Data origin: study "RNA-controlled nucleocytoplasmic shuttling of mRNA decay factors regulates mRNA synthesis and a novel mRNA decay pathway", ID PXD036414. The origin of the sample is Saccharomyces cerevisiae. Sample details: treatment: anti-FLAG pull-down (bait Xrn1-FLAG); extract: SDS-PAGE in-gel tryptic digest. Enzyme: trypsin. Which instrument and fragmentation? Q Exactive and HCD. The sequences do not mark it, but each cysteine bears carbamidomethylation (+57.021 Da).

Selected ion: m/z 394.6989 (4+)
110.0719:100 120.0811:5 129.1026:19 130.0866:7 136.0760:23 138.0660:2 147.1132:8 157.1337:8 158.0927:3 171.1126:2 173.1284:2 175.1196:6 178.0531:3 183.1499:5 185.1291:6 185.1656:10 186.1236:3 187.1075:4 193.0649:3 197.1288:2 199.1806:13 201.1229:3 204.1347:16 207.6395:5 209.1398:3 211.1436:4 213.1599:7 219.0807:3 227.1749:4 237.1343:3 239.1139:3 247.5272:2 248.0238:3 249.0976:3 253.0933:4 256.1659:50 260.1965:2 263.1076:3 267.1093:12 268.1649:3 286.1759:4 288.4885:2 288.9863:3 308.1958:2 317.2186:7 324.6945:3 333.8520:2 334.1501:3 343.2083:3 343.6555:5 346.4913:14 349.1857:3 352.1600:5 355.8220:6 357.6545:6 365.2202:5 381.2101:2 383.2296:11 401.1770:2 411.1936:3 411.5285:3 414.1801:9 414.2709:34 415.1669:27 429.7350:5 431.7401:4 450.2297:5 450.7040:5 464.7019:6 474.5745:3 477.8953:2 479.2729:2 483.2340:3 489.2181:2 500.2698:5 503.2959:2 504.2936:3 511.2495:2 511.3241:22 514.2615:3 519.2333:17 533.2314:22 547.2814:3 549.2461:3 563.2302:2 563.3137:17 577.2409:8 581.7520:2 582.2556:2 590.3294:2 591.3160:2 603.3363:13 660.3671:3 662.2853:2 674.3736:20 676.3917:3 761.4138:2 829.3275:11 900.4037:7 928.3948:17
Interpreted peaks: 147.1132 is y1; 204.1347 is y2; 317.2186 is y3; 414.2709 is y4; 207.6395 is y4²⁺; 511.3241 is y5; 256.1659 is y5²⁺; 324.6945 is y6²⁺; 431.7401 is y8²⁺; 500.2698 is y9²⁺; 333.8520 is y9³⁺; 267.1093 is b2; 414.1801 is b3; 577.2409 is b4; 357.6545 is b5²⁺; 829.3275 is b6; 415.1669 is b6²⁺; 928.3948 is b7; 464.7019 is b7²⁺; 533.2314 is b8²⁺; 355.8220 is b8³⁺; 581.7520 is b9²⁺; 129.1026 is y1-H2O; 130.0866 is y1-NH3; 186.1236 is y2-H2O; 187.1075 is y2-NH3; 249.0976 is b2-H2O; 239.1139 is a2; 549.2461 is a4; 900.4037 is a7; 171.1126 is internal LG; 183.1499 is internal PL-CO; 209.1398 is internal VH-CO; 211.1436 is internal PL; 237.1343 is internal VH; 253.0933 is internal HD; 268.1649 is internal PLG; 308.1958 is internal PPL; 352.1600 is internal HDV; 365.2202 is internal PPLG; 489.2181 is internal HDVH; 110.0719 is imm(H); 120.0811 is imm(F); 136.0760 is imm(Y); 582.2556 is b9²⁺+i
ID: HEFYHDVHPPLGK, probability 99%
PTMs: none
Elemental formula: C74H102N20O19
Mass error: +2.2 ppm
Intensity explained: 65%
Stretches of unproven order: H1-E2